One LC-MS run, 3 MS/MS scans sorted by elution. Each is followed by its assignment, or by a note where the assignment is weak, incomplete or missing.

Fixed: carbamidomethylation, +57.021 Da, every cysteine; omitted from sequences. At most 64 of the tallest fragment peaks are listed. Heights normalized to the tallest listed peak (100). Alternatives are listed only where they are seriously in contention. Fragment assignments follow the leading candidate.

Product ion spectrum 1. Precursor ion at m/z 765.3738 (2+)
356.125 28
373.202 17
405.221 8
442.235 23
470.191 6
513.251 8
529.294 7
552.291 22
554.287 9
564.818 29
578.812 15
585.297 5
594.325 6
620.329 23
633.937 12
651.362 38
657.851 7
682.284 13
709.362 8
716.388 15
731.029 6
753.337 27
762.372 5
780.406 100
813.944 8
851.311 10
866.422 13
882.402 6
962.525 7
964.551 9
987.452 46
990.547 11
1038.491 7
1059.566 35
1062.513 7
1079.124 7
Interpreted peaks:
373.202  y4
405.221  b4
552.291  b5
651.362  b6
780.406  b7
990.547  b9
442.235  y5-H3PO4
1059.566  b10-H3PO4
578.812  b11-H3PO4++
657.851  b13-H3PO4++
716.388  precursor-H3PO4++
709.362  int PVHFVE
Sequence: APVHFVEPLS(ph)PTGV
Reliability: 0.99
Share of listed intensity explained: 49%
Bond coverage: 6 of 13
Protein's organism: Homo sapiens

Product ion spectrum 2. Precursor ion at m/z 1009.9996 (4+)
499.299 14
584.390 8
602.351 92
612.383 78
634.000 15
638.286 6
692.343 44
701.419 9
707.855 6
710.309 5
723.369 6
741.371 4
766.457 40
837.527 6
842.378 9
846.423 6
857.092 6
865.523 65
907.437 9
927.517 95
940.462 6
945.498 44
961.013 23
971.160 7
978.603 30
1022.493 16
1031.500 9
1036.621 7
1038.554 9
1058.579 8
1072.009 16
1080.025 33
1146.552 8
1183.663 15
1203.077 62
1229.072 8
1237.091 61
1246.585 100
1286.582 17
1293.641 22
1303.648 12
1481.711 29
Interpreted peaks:
602.351  y6
701.419  y7
927.517  y9
1183.663  y11
499.299  b5
612.383  b6
766.457  b8
865.523  b9
978.603  b10
1038.554  y10-NH3
1022.493  y18-H3PO4++
1237.091  y22-H3PO4++
1293.641  y23-H3PO4++
584.390  a6
837.527  a9
Sequence: RASAILPGVLGSETLSNEVFQES(ph)EEEKQPEVPSSLAK with an M+1 precursor
Reliability: 0.70
Not ruled out: RASAILPGVLGSETLS(ph)NEVFQESEEEKQPEVPSSLAK with an M+1 precursor, probability 0.15
Positional isomers that this scan does not fully resolve.
Protein's organism: Homo sapiens

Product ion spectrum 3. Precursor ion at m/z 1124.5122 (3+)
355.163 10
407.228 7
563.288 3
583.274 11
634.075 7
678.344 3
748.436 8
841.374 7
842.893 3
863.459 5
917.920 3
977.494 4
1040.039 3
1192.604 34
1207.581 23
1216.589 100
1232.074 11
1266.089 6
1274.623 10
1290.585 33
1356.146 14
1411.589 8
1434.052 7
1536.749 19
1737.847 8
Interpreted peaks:
1290.585  y11
917.920  y16++
563.288  b5
841.374  b7
1536.749  b13
748.436  y7-H3PO4
863.459  y8-H3PO4
977.494  y9-H3PO4
1192.604  y11-H3PO4
1216.589  y22-H3PO4++
355.163  int PEQ
583.274  int PEQLD
Sequence: TLGYQYDPEQLDLAENMVSQNDGS(ph)FISKK with an M+1 precursor
Reliability: 0.45
Not ruled out: TLGYQYDPEQLDLAENMVSQNDGSFIS(ph)KK with an M+1 precursor, probability 0.40
Positional isomers that this scan does not fully resolve.
Protein's organism: Homo sapiens

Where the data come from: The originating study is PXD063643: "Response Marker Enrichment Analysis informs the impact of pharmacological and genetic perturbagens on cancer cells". Sample: Homo sapiens. Experimental condition: strain: HL-60; material: acute myeloid leukaemia cell line cells; health: acute myeloid leukaemia; extract: phosphopeptide enrichment (TiO2). The digestion used trypsin. The instrument used was Q Exactive.